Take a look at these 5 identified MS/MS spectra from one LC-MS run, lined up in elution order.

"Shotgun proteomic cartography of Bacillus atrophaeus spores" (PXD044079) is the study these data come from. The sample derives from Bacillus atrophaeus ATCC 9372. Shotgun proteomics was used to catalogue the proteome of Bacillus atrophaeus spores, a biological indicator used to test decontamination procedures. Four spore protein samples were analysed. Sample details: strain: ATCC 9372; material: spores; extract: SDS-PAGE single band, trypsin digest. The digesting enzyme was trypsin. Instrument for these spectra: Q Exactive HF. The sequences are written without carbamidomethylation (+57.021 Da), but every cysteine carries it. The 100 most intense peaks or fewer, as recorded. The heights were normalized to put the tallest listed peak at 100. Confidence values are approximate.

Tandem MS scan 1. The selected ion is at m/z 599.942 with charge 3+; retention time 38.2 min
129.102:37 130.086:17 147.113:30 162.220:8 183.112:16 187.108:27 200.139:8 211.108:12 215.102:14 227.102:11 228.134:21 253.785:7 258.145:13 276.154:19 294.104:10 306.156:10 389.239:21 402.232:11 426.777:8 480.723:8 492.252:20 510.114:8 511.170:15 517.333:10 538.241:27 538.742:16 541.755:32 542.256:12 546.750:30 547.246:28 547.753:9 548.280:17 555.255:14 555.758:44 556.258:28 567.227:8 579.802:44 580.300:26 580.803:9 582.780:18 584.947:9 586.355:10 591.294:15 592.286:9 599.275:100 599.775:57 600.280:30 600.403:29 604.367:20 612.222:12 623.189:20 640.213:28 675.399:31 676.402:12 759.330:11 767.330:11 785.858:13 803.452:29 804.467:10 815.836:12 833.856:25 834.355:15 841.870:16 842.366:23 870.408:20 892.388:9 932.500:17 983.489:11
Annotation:
y1 147.113
y2 276.154
y3 389.239
y4 517.333
y5 604.367
y6 675.399
y8 803.452
y8++ 402.232
y9 932.500
y11++ 579.802
b2 228.134
b5 511.170
b6 640.213
y1-H2O 129.102
y1-NH3 130.086
y2-H2O 258.145
y5-H2O 586.355
y16-H2O++ 833.856
b2-NH3 211.108
b6-NH3 623.189
a2 200.139
a6 612.222
EP internal 227.102
y11++ M+1 580.300
y11++ M+2 580.803
y6 M+1 676.402
y16-H2O++ M+1 834.355
Best candidate: INSDGEPEEGAASKIEK and an aluminium ion in place of three protons (+23.958 Da), position not fixed by the fragments
Est. probability: 0.90
Organism: Bacillus atrophaeus | Neutral mass: 1796.804 Da

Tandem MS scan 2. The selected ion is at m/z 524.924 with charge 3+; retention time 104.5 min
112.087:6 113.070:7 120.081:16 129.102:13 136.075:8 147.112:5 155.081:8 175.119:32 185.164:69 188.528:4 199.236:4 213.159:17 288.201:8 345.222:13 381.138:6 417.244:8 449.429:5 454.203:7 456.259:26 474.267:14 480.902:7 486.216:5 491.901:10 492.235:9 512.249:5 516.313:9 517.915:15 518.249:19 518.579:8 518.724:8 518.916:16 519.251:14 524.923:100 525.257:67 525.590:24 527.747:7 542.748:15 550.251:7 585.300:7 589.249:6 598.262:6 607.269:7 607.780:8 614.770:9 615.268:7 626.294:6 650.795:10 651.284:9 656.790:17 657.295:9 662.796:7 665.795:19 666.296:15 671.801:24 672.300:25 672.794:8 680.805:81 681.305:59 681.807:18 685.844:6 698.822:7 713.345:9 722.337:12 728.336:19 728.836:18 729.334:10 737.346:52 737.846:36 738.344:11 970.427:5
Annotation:
y1 175.119
y3 345.222
y4 474.267
y10++ 542.748
y11++ 607.269
y12++ 680.805
y12+++ 454.203
y13++ 737.346
y13+++ 491.901
b2 213.159
y4-H2O 456.259
y11-H2O++ 598.262
y12-H2O++ 671.801
y13-H2O++ 728.336
a2 185.164
precursor-H2O+++ 518.916
precursor+++ 524.923
imm. R-NH3 112.087
imm. F 120.081
y13+++ M+1 492.235
precursor-H2O+++ M+1 519.251
precursor+++ M+1 525.257
precursor+++ M+2 525.590
y12-H2O++ M+1 672.300
y12++ M+1 681.305
y12++ M+2 681.807
y13-H2O++ M+1 728.836
y13-H2O++ M+2 729.334
y13++ M+1 737.846
y13++ M+2 738.344
Best candidate: VLFEISGVSEEVAR with a calcium ion in place of two protons (+37.947 Da) (unlocalised)
Est. probability: 0.90
Organism: Bacillus atrophaeus | Neutral mass: 1571.750 Da

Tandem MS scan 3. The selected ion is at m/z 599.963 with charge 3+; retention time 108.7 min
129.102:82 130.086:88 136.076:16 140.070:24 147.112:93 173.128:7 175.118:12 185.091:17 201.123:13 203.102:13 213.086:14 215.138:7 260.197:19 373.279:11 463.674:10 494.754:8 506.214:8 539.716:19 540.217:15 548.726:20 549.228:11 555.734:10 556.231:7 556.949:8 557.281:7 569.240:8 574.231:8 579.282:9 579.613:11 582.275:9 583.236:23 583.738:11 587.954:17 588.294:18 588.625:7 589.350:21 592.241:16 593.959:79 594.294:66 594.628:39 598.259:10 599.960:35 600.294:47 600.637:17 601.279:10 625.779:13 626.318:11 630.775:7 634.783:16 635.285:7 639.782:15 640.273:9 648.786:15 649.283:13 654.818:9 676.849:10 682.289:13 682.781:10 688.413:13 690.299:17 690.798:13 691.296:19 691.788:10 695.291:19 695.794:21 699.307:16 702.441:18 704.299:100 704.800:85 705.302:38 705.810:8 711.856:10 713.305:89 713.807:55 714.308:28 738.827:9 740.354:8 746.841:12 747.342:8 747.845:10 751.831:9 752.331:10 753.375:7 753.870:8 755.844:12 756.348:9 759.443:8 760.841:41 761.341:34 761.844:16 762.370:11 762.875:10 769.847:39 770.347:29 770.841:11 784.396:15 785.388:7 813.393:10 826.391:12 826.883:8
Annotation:
y1 147.112
y2 260.197
y3 373.279
y6 702.441
y11++ 626.318
y12++ 676.849
y14++ 784.396
y15+++ 556.949
y1-H2O 129.102
y1-NH3 130.086
y15-NH3++ 826.391
b2-H2O 213.086
a2 203.102
precursor-H2O+++ 593.959
precursor+++ 599.960
y15+++ M+1 557.281
precursor-H2O+++ M+1 594.294
precursor-H2O+++ M+2 594.628
precursor+++ M+1 600.294
Best candidate: ETTNTPVSLDSIELIK and a calcium ion in place of two protons (+37.947 Da), position not fixed by the fragments
Est. probability: 0.90
Organism: Bacillus atrophaeus | Neutral mass: 1796.867 Da

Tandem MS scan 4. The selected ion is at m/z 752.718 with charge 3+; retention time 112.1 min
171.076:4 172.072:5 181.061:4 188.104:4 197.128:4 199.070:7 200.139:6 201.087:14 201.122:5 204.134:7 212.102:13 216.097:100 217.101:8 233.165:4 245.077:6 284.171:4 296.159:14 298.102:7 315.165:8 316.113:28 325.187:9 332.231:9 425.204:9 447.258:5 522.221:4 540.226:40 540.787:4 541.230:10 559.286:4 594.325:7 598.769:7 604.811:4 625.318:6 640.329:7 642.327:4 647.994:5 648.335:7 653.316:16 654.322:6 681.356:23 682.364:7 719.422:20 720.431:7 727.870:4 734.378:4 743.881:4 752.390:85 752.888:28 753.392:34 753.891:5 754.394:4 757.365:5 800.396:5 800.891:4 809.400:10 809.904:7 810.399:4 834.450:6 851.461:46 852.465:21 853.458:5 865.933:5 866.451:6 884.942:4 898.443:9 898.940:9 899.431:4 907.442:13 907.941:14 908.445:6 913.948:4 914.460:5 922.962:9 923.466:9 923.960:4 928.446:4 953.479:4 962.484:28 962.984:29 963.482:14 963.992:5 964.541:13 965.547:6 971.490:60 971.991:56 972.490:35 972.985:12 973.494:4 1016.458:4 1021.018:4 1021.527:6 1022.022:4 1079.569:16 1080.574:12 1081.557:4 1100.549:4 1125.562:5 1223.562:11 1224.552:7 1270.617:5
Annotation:
y2 284.171
y7 719.422
y8 834.450
y12 1270.617
y14++ 727.870
y15++ 809.400
y16++ 865.933
y17++ 922.962
y18++ 971.490
y18+++ 647.994
y19++ 1021.018
b2 216.097
b3 315.165
y15-H2O++ 800.396
y17-H2O++ 913.948
y18-H2O++ 962.484
b2-NH3 199.070
a2 188.104
PNI internal 325.187
PNIYA internal 559.286
b2 M+1 217.101
y18+++ M+1 648.335
y7 M+1 720.431
y15-H2O++ M+1 800.891
y15++ M+1 809.904
y15++ M+2 810.399
y17++ M+1 923.466
y17++ M+2 923.960
y18-H2O++ M+1 962.984
y18-H2O++ M+2 963.482
y18-H2O++ M+3 963.992
y18++ M+1 971.991
y18++ M+2 972.490
y18++ M+3 972.985
y19++ M+1 1021.527
y19++ M+2 1022.022
Best candidate: TNVPNIYAIGDIIDGPPLAHK + a calcium ion in place of two protons (+37.947 Da) (site open)
Est. probability: 0.90
Organism: Bacillus atrophaeus | Neutral mass: 2255.132 Da

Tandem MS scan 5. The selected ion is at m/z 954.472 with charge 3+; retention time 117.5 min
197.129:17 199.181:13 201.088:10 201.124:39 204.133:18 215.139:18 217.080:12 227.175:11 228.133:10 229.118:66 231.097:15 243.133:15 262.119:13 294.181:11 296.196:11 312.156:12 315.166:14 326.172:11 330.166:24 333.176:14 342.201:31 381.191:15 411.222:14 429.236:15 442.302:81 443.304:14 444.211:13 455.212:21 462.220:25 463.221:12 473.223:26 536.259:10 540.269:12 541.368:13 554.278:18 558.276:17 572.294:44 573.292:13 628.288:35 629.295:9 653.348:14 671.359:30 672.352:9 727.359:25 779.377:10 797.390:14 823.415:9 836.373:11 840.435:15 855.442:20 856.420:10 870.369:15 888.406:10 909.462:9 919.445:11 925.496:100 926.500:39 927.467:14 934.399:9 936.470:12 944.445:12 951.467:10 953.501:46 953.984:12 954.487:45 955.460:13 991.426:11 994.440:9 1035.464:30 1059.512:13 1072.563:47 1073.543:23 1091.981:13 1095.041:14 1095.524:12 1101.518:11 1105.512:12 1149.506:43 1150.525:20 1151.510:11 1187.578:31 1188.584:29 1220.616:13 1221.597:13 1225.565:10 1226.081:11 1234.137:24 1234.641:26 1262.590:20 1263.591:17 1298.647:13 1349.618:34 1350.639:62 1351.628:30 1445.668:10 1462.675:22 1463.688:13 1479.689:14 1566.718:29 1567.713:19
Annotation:
y2 204.133
y3 333.176
y4 462.220
y9 1035.464
y10 1149.506
y11 1262.590
y12 1349.618
y21++ 1095.041
b2 243.133
b4 473.223
b5 572.294
b6 671.359
b13 1298.647
y3-H2O 315.166
y4-H2O 444.211
y5-NH3 558.276
y13-NH3 1445.668
b3-H2O 326.172
b4-H2O 455.212
b5-H2O 554.278
b6-H2O 653.348
a2 215.139
VVP internal 296.196
TEV-H2O internal 312.156
TEV internal 330.166
EVI internal 342.201
TEVV internal 429.236
y4 M+1 463.221
y11 M+1 1263.591
Best candidate: EITEVVPGSVSAEVISLNAEEMIEEGK selected as M+2
Est. probability: 0.90
Organism: Bacillus atrophaeus | Neutral mass: 2860.394 Da (M+2 peak)